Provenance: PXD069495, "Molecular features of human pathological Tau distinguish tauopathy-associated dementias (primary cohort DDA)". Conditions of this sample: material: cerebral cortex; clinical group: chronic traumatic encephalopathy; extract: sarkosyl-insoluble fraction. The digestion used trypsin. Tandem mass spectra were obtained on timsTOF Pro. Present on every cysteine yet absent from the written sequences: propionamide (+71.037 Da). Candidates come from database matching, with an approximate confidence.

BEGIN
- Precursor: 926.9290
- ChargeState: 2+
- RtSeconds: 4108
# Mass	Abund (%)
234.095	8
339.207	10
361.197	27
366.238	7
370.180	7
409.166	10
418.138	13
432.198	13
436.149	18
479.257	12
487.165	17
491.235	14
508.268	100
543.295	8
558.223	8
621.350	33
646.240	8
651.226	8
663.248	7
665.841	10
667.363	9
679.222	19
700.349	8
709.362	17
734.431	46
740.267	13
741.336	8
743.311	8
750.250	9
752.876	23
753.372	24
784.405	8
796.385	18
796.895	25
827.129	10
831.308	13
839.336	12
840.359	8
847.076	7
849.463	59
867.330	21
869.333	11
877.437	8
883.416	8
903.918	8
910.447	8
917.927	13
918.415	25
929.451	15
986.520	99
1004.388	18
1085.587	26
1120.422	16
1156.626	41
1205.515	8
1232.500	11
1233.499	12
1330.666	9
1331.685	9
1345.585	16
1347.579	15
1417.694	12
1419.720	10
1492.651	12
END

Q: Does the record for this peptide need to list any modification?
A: No modifications to list.

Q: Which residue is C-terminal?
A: Arginine, i.e. R.

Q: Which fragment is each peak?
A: 234.095 = a2+, 361.197 = y2+, 418.138 = b4-H2O+, 436.149 = b4+, 479.257 = int HDLI, 491.235 = y3-NH3+, 508.268 = y3+, 543.295 = y8++, 621.350 = y4+, 665.841 = y10++, 679.222 = b6-H2O+, 700.349 = y11-H2O++, 709.362 = y11++, 734.431 = y5+, 750.250 = b7-H2O+, 752.876 = y12++, 753.372 = y12++ isotope, 796.385 = y13++, 839.336 = a8+, 849.463 = y6+, 867.330 = b8+, 883.416 = y14++, 917.927 = precursor-H2O++, 918.415 = precursor-NH3++, 986.520 = y7+, 1004.388 = b9+, 1085.587 = y8+, 1156.626 = y9+, 1232.500 = b11+, 1233.499 = b11+ isotope, 1330.666 = y10+, 1345.585 = b12+, 1417.694 = y11+, 1492.651 = b13+

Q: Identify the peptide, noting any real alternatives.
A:
- SCSSSCAVHDLIFWR (very strong)